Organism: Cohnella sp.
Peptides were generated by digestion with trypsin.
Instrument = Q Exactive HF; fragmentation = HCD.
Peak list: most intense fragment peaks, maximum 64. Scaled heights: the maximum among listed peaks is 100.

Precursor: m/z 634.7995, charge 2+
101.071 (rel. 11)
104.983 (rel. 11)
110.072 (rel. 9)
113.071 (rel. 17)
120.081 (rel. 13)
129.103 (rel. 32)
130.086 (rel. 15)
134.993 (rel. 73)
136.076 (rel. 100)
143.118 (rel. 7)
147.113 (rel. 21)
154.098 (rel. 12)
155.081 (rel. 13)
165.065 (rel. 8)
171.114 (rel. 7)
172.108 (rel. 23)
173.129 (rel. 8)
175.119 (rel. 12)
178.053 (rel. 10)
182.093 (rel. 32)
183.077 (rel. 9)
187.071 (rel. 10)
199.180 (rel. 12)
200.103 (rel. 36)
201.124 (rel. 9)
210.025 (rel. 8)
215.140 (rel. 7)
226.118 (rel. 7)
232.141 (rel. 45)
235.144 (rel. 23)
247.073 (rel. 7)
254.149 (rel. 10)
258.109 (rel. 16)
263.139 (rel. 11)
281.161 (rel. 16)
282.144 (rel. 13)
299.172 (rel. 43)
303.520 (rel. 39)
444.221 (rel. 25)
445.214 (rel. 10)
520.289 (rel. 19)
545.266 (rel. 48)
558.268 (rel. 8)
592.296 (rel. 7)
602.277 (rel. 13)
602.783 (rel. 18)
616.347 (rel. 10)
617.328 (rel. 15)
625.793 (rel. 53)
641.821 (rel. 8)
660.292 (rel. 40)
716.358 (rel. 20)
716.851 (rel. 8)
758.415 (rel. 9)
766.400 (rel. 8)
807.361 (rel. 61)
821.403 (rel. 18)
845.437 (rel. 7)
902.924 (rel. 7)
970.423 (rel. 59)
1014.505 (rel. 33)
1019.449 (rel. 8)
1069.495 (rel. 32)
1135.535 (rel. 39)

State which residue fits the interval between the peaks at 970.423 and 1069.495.
The residue mass of valine (V) is 99.068, which matches the gap of 99.072.

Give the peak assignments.
y1	175.119
y2	232.141
y4	444.221
y5	545.266
y6	660.292
y7	807.361
y8	970.423
y9	1069.495
b2	200.103
b3	299.172
b2-18	182.093
b2-17	183.077
b3-18	281.161
b3-17	282.144
b4-17	445.214
b9-18	1019.449
a1	101.071
a2	172.108
p-18^2	625.793
internal-AV-28	143.118
internal-AV	171.114
internal-VY-28	235.144
internal-VY	263.139
F immonium	120.081
Y immonium	136.076

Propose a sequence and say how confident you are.
QAVYFDTPDGR [high, 99%]